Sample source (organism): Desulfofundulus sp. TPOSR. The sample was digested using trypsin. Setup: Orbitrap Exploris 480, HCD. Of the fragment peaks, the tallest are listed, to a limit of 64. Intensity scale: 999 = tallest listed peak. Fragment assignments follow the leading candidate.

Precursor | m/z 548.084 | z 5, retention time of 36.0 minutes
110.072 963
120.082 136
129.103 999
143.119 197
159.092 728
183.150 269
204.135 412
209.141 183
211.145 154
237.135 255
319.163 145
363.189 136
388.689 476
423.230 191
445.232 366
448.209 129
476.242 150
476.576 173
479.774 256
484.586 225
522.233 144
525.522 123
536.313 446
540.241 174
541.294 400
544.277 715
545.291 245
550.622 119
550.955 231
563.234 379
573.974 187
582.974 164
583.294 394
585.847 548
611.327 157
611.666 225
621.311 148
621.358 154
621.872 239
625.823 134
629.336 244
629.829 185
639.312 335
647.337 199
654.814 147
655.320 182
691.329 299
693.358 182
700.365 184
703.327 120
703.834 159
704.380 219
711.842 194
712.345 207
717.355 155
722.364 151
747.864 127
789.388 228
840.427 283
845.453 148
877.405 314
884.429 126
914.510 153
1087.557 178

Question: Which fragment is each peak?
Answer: 129.103 [y_1-H2O], 110.072 [Imm-H], 159.092 [Imm-W], 544.277 [y_9²⁺], 388.689 [b_7²⁺], 204.135 [y_2], 583.294 [b_10²⁺], 563.234 [y_5], 445.232 [b_8²⁺], 639.312 [b_6], 877.405 [y_7], 691.329 [y_6], 183.150 [internal LP-CO], 237.135 [b_2], 629.336 [y_11²⁺], 550.955 [b_14³⁺ isotope], 647.337 [b_11²⁺], 209.141 [a_2], 1087.557 [y_9], 540.241 [b_5], 582.974 [b_15³⁺], 211.145 [internal LP], 722.364 [y_12²⁺], 319.163 [y_3], 522.233 [b_5-H2O], 120.082 [Imm-F], 363.189 [y_9³⁺], 448.209 [y_4], 550.622 [b_14³⁺]

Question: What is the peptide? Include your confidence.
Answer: HVDSTVHLFEKWGLPIWKDEN[Deamidated]GK
Estimated probability: 99%

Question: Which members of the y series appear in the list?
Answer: y2, y3, y4, y5, y6, y7, y9, y11 and y12.

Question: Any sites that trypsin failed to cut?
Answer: 2 found, after K11 and K18.

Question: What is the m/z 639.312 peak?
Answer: The annotation at m/z 639.312 is b_6, which stands for the first 6 residues (HVDSTV), charge 1+.